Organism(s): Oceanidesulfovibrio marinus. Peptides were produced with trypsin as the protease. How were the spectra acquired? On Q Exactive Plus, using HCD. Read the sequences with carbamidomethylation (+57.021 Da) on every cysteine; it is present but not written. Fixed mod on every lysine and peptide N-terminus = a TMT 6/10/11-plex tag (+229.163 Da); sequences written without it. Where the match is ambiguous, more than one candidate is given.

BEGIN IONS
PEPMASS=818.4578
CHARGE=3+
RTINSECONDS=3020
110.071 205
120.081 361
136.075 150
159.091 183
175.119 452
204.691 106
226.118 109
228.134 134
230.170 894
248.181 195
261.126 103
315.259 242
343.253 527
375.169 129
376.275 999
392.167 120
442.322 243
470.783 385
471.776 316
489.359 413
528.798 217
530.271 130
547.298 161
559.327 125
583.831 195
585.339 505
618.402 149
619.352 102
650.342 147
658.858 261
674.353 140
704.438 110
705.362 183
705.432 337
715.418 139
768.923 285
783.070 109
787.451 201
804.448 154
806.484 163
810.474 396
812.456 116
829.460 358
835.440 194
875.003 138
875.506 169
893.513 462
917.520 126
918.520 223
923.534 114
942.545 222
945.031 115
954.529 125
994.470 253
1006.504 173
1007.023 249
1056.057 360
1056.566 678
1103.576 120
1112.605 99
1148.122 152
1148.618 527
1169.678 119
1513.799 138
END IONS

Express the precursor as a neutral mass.
With 1.00728 as the proton mass, (m/z − 1.00728) × 3 = 2452.352 Da.

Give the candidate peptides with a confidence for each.
#1 IVGGPMRPEALGEVLSAPGAFR - confident, 99%

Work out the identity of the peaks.
120.081 F immonium, 175.119 y1, 226.118 internal APG, 230.170 intact tag, 315.259 a1, 343.253 b1, 442.322 b2, 470.783 b7(2+), 530.271 y5-NH3, 547.298 y5, 583.831 b9(2+), 619.352 b10(2+), 705.362 y7, 768.923 b13(2+), 812.456 prec-H2O(3+), 875.003 b15(2+), 875.506 b15(2+)+i, 917.520 y9, 918.520 b16(2+), 923.534 b7-NH3, 945.031 b17-H2O(2+), 1056.057 y21(2+), 1056.566 y21(2+)+i, 1103.576 y11, 1513.799 y15

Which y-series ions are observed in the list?
y1, y5, y7, y9, y11, y15 and y21.

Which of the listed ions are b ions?
b1, b2, b7, b9, b10, b13, b15 and b16.

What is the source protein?
Leucine-binding protein domain-containing protein (E8L03_14930, A0ABX6NIV5), residues 144 to 165; the same sequence is also encoded elsewhere (other genes: 1).